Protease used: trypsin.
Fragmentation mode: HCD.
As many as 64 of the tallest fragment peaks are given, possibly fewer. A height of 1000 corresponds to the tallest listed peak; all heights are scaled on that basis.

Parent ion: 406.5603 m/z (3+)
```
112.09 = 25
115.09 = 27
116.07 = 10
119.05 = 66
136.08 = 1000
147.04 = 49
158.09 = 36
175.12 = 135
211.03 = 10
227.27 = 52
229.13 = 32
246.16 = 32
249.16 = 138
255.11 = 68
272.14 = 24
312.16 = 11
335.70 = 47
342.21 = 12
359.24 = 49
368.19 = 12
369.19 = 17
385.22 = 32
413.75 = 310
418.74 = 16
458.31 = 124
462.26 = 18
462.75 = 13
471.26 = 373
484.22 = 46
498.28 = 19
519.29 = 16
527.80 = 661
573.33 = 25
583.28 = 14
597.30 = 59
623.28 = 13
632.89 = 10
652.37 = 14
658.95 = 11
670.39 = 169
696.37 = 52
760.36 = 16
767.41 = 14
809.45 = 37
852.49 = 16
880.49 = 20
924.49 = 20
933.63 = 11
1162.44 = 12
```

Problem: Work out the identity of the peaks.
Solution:
| m/z | ion |
|---|---|
| 112.09 | imm(R-NH3) |
| 136.08 | imm(Y) |
| 158.09 | y(1)-NH3+ |
| 175.12 | y(1)+ |
| 229.13 | y(2)-NH3+ |
| 246.16 | y(2)+ |
| 249.16 | a(2)+ |
| 272.14 | internal-DR |
| 312.16 | internal-PDV |
| 335.70 | y(6)++ |
| 342.21 | y(3)-NH3+ |
| 359.24 | y(3)+ |
| 369.19 | internal-DRP |
| 385.22 | internal-LDR |
| 413.75 | y(7)++ |
| 458.31 | y(4)+ |
| 462.26 | y(8)-H2O++ |
| 462.75 | y(8)-NH3++ |
| 471.26 | y(8)++ |
| 484.22 | internal-DRPD |
| 519.29 | y(9)-NH3++ |
| 527.80 | y(9)++ |
| 573.33 | y(5)+ |
| 670.39 | y(6)+ |
| 760.36 | b(6)+ |
| 924.49 | y(8)-NH3+ |

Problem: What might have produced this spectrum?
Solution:
  YLDRPDVLAR, confident

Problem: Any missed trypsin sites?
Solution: No missed sites.

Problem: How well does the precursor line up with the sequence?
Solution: Error +2.2 ppm vs. calculated m/z 406.5594.

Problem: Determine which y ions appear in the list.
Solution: y1, y2, y3, y4, y5, y6, y7, y8 and y9.